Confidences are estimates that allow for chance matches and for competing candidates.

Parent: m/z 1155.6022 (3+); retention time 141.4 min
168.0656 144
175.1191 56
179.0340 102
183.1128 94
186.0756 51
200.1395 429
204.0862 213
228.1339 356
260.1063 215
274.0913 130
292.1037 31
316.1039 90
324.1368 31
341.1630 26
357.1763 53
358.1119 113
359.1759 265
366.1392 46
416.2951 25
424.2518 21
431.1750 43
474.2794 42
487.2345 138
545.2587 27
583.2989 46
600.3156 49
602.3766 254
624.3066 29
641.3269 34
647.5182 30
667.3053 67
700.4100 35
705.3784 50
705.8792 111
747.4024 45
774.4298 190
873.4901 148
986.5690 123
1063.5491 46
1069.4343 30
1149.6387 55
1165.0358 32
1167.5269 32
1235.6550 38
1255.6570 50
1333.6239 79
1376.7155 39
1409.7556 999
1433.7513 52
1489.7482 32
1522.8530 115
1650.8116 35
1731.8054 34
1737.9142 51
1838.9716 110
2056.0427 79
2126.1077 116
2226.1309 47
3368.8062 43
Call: NLMQIDAGLGQVVATDTSQIPYYLVGDKWIR (secure)
Chemical formula: C156H246N40O47S
Calculated mass: 3463.7810 Da
Precursor error: +1.1 ppm
Cleavages seen: 16 of 30
Order not shown by the fragments: N1-L2, D6-V13, A14-D16, S18-Q19, P21-Y22, G26-D27, W29-I30
Peak annotations: 175.1191 [y1], 200.1395 [a2], 228.1339 [b2], 260.1063 [MQ internal], 341.1630 [b3-H2O], 357.1763 [QID internal], 359.1759 [b3], 474.2794 [y3], 487.2345 [b4], 583.2989 [b5-NH3], 600.3156 [b5], 602.3766 [y4], 705.3784 [y11++], 774.4298 [y6], 873.4901 [y7], 986.5690 [y8], 1063.5491 [y18++], 1149.6387 [y9], 1409.7556 [y11], 1522.8530 [y12], 1737.9142 [y14], 1838.9716 [y15], 2056.0427 [b20], 2126.1077 [y18]

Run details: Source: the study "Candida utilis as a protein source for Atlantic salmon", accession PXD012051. Sampled organism(s): Salmo salar. Cleavage enzyme: trypsin. MS instrument: Q Exactive.